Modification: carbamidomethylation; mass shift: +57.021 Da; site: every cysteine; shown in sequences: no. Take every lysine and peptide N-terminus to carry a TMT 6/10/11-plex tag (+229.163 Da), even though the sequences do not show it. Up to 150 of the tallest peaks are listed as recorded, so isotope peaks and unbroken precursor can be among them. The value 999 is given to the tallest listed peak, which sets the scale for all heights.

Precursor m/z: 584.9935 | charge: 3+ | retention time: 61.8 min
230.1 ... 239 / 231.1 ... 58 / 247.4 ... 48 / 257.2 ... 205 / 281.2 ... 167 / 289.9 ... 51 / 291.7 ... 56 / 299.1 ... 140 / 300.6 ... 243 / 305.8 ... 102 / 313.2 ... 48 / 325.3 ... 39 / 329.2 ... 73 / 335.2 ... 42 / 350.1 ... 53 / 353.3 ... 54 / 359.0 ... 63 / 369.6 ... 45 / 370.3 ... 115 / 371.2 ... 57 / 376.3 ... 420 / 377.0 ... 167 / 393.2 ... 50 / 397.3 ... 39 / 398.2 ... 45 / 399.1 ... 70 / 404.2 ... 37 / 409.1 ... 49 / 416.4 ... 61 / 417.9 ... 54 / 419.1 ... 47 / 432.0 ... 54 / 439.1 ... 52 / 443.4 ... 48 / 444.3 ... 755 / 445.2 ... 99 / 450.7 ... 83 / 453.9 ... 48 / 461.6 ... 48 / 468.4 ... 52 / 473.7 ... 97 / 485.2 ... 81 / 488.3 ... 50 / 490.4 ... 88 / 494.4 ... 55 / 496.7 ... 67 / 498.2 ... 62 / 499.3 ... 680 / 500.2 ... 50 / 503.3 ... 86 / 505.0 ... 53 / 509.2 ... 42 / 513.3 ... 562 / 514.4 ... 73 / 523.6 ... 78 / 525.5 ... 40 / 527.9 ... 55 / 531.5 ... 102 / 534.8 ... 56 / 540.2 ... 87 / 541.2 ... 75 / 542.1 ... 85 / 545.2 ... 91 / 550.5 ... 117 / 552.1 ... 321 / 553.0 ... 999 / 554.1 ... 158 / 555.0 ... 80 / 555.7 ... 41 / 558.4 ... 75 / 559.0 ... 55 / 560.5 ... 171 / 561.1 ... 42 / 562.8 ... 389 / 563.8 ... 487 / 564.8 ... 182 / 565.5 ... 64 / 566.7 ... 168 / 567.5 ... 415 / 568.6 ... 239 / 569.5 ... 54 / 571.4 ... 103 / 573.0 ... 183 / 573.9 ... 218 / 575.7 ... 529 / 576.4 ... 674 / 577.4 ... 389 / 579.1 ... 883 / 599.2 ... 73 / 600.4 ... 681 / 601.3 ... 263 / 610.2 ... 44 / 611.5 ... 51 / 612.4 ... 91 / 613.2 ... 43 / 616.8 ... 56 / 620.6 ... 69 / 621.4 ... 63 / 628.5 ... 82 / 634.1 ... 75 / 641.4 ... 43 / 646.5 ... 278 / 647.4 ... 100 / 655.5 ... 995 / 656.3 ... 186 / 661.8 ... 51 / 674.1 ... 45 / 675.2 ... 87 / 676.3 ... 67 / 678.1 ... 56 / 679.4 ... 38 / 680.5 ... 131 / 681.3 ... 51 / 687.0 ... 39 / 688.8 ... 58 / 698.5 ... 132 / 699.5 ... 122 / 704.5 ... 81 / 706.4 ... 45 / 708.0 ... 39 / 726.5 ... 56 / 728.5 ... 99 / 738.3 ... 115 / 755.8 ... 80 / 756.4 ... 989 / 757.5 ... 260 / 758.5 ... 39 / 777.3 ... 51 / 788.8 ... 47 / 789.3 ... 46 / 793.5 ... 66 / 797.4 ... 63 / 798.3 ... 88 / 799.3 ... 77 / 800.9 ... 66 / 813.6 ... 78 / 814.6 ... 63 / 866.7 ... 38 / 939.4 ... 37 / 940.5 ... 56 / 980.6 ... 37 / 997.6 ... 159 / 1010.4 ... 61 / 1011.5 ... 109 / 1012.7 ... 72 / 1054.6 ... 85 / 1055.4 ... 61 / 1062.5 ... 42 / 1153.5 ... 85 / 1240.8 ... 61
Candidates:
#1 VDPSQPSNVSHK (confidence 0.99)
Modifications: only the fixed ones; Chemical formula: C70[13C]8H127N19[15N]2O24; Calculated monoisotopic mass: 1751.9572 Da; Error: +0.8 ppm; Intensity explained: 38%; Cleavages seen: 10 of 11; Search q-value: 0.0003; Neutral mass: 1751.959 Da; Order not shown by the fragments: P3-S4
Peak annotations:
m/z 257.2: y2^2
m/z 329.2: b1
m/z 376.3: y1
m/z 444.3: b2
m/z 445.2: b2+i
m/z 450.7: y6^2
m/z 490.4: y7-H2O^2
m/z 499.3: y7^2
m/z 513.3: y2
m/z 514.4: y2+i
m/z 579.1: precursor-H2O^3
m/z 600.4: y3
m/z 601.3: y3+i
m/z 628.5: b4
m/z 646.5: y10-H2O^2
m/z 655.5: y10^2
m/z 680.5: b11-H2O^2
m/z 738.3: b5-H2O
m/z 756.4: b5
m/z 757.5: b5+i
m/z 940.5: b7
m/z 997.6: y7
m/z 1054.6: b8
m/z 1055.4: b8+i
m/z 1153.5: b9

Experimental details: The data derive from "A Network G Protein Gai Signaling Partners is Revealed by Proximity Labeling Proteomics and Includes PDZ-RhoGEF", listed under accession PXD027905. The biological material was derived from Homo sapiens. Peptides were generated by digestion with trypsin. Instrument used: Orbitrap Fusion. Fragmentation used: CID. Low-resolution MS/MS; allow 0.5 m/z on fragment masses.